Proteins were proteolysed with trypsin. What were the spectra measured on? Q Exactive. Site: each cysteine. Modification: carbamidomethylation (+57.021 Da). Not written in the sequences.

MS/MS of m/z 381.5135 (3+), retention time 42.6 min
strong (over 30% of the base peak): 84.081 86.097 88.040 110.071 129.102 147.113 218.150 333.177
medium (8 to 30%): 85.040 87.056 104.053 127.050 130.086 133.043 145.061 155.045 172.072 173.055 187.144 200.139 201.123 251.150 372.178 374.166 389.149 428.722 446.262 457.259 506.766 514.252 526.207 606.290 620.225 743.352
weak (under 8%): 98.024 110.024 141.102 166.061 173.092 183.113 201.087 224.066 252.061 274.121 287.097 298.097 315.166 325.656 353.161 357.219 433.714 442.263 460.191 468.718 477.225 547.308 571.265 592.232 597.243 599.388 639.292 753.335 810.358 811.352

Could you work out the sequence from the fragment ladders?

The precursor has m/z 381.5135 and charge 3+, which gives a neutral mass of 1141.519 Da.

y series, C-terminal end first, starting from the mass of water plus a proton (19.018):
y1 147.113: +128.095 = K
y2 218.150: +71.037 = A
y3 333.177: +115.027 = D
y4 446.262: +113.085 = L/I
y5 606.290: +160.028 = C(+57.02)
y6 743.352: +137.062 = H
Whole peptide (MH+) minus the last y ion: 399.17 = a gap of unknown composition

The b ions, taken from the N-terminus, build up from a proton (1.007):
b2 173.055: +172.048 = possibly D + G (order not shown)
b3 287.097: +114.042 = N
b ion 810.358: +523.261 = a gap of unknown composition
Step from the last b ion to MH+ less water: 314.16 = possibly K + W, or Q + W (order not shown)

The complement of y 743.352 lies 113.08 from b 287.097: L/I

Sequence with mass gaps: [gap 172.048]NLHCLDAK. I and L are not distinguished.

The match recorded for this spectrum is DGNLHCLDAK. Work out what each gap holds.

172.048 Da is DG, whose residues add up to 172.048.
Peptide mass: 1141.519 Da (calculated).

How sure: very high
Fragment matches:
m/z 84.081: imm(K-NH3)
m/z 86.097: imm(L/I)
m/z 87.056: imm(N)
m/z 88.040: a1+
m/z 110.071: imm(H)
m/z 129.102: y1-H2O+
m/z 130.086: y1-NH3+
m/z 133.043: imm(C(cam))
m/z 145.061: a2+
m/z 147.113: y1+
m/z 155.045: b2-H2O+
m/z 172.072: int(GN)
m/z 173.055: b2+
m/z 200.139: y2-H2O+
m/z 201.123: y2-NH3+
m/z 218.150: y2+
m/z 251.150: int(LH)
m/z 274.121: int(CL)
m/z 287.097: b3+
m/z 298.097: int(HC)
m/z 315.166: y3-H2O+
m/z 333.177: y3+
m/z 372.178: y6++
m/z 389.149: int(CLD)
m/z 428.722: y7++
m/z 446.262: y4+
m/z 477.225: y8-NH3++
m/z 514.252: y9++
m/z 526.207: int(HCLD)
m/z 606.290: y5+
m/z 743.352: y6+
m/z 810.358: b7+